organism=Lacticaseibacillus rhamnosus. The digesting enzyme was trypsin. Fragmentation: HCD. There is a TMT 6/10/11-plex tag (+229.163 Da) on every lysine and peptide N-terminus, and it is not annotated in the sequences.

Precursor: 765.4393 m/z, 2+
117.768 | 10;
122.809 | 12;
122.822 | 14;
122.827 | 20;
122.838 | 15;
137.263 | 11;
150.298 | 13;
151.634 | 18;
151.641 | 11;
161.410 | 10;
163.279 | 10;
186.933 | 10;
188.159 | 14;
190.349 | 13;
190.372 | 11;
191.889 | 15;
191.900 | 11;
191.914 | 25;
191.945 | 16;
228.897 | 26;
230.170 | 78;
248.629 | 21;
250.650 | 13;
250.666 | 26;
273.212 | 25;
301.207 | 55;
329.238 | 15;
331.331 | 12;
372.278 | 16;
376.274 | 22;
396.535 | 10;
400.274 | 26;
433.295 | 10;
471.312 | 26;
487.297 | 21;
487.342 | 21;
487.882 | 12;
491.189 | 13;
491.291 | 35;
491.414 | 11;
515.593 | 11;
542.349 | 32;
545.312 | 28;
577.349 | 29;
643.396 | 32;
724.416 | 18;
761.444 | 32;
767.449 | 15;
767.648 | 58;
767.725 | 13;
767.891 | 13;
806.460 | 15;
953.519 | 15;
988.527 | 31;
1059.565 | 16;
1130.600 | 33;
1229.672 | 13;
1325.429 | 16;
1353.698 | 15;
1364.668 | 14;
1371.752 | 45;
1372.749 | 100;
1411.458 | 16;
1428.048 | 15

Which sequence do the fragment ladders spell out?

The precursor ion (m/z 765.4393, charge 2+) has a neutral mass of 1528.864 Da.

With water plus a proton (19.018) as the starting point, the y ladder from the C-terminus reads:
y1 376.274: +357.256 = K(+229.16)
y2 433.295: +57.021 = G
y4 577.349: +144.054 = maybe G + S; order not shown
y5 724.416: +147.067 = F
y7 988.527: +264.111 = maybe T + Y; order not shown
y8 1059.565: +71.038 = A
y9 1130.600: +71.035 = A
y10 1229.672: +99.072 = V
What is left from the last y ion to MH+: 300.20 = A with the terminal +229.16

b ions: N-terminus first, starting mass one proton (1.007):
b1 301.207: +300.200 = A with the terminal +229.16
b2 400.274: +99.067 = V
b3 471.312: +71.038 = A
b4 542.349: +71.037 = A
b5 643.396: +101.047 = T
b6 806.460: +163.064 = Y
b7 953.519: +147.059 = F

So far the sequence reads AVAATYF[144.054 Da]GK, with masses in place of the unread parts.

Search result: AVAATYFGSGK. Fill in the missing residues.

GS weighs 144.053, for the gap of 144.054.
The whole peptide comes to 1528.866 Da, against 1528.864 measured.

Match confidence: 99%
Labelled peaks: tag ion at 230.170, b1 at 301.207, y9 at 1130.600, b4 at 542.349, b5 at 643.396, y7 at 988.527, y4 at 577.349, b3 at 471.312, b2 at 400.274, a1 at 273.212, y1 at 376.274, y5 at 724.416, a2 at 372.278, y8 at 1059.565, b6 at 806.460, b7 at 953.519, y10 at 1229.672, y2 at 433.295